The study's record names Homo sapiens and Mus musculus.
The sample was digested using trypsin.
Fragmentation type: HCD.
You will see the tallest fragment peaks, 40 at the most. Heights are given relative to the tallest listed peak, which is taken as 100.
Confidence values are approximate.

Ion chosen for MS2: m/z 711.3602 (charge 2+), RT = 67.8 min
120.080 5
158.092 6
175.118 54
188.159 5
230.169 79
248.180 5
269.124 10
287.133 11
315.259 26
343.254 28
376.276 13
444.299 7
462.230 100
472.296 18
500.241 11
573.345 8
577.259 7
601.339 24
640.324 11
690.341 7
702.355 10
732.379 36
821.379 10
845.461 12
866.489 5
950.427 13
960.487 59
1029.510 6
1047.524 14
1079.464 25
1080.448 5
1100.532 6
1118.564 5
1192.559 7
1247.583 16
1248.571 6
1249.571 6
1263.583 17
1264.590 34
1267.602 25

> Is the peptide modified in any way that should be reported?
Yes. Present: a TMT 6/10/11-plex tag on the N-terminus.

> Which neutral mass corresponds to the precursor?
Mass (neutral) 1420.706 Da, computed as (m/z − 1.00728) × 2.

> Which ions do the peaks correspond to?
462.23 y4, 230.17 intact tag, 960.49 b6, 175.12 y1, 732.38 b4, 343.25 b1, 315.26 a1, 1079.46 y9, 601.34 b3, 472.30 b2, 1047.52 b7, 950.43 y8, 845.46 b5, 287.13 y2-NH3, 702.36 prec-H2O^2, 821.38 y7, 573.35 a3, 690.34 y6, 577.26 y5, 444.30 a2, 1029.51 b7-H2O, 158.09 y1-NH3, 1118.56 b8

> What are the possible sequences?
(tmt)-IEEMLDSAER
Match probability: 99%
Other contenders: nothing close

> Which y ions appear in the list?
y1, y4, y5, y6, y7, y8 and y9.

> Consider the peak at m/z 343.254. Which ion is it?
Identity of m/z 343.254: b1 - the first residue (I), charge 1+.

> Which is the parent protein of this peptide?
Double-strand break repair protein MRE11 (Mre11, Q61216, Mus musculus), residues 340 to 349.

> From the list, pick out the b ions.
b1, b2, b3, b4, b5, b6, b7 and b8.